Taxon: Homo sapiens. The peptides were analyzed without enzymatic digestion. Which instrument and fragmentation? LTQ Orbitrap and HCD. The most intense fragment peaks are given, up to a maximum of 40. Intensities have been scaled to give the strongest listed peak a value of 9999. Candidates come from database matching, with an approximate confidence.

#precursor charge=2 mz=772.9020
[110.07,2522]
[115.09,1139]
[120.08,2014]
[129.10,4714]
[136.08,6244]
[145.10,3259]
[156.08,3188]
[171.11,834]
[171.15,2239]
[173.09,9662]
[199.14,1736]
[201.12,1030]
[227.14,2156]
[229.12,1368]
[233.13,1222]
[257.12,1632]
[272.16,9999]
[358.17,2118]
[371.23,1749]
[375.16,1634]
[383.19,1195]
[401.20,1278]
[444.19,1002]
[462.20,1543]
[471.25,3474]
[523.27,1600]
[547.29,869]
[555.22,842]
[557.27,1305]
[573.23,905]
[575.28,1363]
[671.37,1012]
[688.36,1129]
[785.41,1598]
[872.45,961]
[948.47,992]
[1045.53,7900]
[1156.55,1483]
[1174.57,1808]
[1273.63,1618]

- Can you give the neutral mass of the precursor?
  The value is 1543.789 Da, the product of (m/z − 1.00728) and 2.

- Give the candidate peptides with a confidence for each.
  1. TAVVEPYNSILTTH, probability 0.99

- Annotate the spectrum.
  110.07 is immonium H; 136.08 is immonium Y; 145.10 is a2; 156.08 is y1; 171.11 is AV internal; 171.15 is VV-CO internal; 173.09 is b2; 199.14 is VV internal; 201.12 is SI internal; 229.12 is VE internal; 257.12 is y2; 272.16 is b3; 358.17 is y3; 371.23 is b4; 375.16 is PYN internal; 462.20 is PYNS internal; 471.25 is y4; 523.27 is y9++; 575.28 is PYNSI internal; 671.37 is y6; 688.36 is PYNSIL internal; 785.41 is y7; 948.47 is y8; 1045.53 is y9; 1156.55 is y10-H2O; 1174.57 is y10; 1273.63 is y11

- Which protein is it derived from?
  Tubulin alpha-1A chain (TUBA1A, Q71U36), residues 179 to 192; number of other genes with the same peptide: 6.

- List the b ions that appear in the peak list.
  b2, b3 and b4.

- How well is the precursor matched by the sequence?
  Calculation gives m/z 772.9014, hence an error of +0.8 ppm.

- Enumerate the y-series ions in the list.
  y1, y2, y3, y4, y6, y7, y8, y9, y10 and y11.